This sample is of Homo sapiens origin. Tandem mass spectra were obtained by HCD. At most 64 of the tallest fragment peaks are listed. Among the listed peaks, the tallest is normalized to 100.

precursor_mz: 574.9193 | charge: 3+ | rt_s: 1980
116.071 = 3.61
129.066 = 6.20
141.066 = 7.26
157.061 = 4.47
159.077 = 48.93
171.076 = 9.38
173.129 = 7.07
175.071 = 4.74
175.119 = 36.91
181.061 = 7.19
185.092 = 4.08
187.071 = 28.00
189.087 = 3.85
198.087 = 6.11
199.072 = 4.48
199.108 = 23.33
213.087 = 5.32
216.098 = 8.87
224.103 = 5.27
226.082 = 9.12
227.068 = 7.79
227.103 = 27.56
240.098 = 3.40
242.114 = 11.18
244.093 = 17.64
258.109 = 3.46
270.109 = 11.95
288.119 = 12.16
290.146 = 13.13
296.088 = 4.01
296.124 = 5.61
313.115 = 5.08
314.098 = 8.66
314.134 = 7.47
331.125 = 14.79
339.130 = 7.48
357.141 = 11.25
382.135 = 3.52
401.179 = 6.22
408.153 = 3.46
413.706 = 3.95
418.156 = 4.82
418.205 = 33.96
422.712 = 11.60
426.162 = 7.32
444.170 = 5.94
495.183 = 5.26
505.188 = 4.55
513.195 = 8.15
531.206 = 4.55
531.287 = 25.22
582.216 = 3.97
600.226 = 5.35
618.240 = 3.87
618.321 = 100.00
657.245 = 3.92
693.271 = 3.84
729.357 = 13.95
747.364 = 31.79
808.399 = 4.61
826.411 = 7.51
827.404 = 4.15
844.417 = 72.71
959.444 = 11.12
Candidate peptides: {"N(deam)ATSSSSQDPESLQDR": 0.99}
Precursor error: +1.2 ppm | Protein's organism: Homo sapiens | Observed mass: 1721.736 Da
Annotated peaks:
m/z 157.061: int(SS-H2O)
m/z 159.077: a2
m/z 171.076: int(TS-H2O)
m/z 175.071: int(SS)
m/z 175.119: y1
m/z 185.092: int(DP-CO)
m/z 187.071: b2
m/z 189.087: int(TS)
m/z 198.087: int(SQ-H2O)
m/z 199.108: int(PE-CO)
m/z 213.087: int(DP)
m/z 216.098: int(SQ)
m/z 227.103: int(PE)
m/z 244.093: int(QD)
m/z 270.109: b3-H2O
m/z 288.119: b3
m/z 290.146: y2
m/z 296.124: int(PES-H2O)
m/z 313.115: int(SQD-H2O)
m/z 314.134: int(PES)
m/z 331.125: int(SQD)
m/z 357.141: b4-H2O
m/z 401.179: y3-NH3
m/z 413.706: y7-H2O^2
m/z 418.156: int(SSQD)
m/z 418.205: y3
m/z 422.712: y7^2
m/z 444.170: b5-H2O
m/z 531.206: b6-H2O
m/z 531.287: y4
m/z 618.240: b7-H2O
m/z 618.321: y5
m/z 729.357: y6-H2O
m/z 747.364: y6
m/z 826.411: y7-H2O
m/z 844.417: y7
m/z 959.444: y8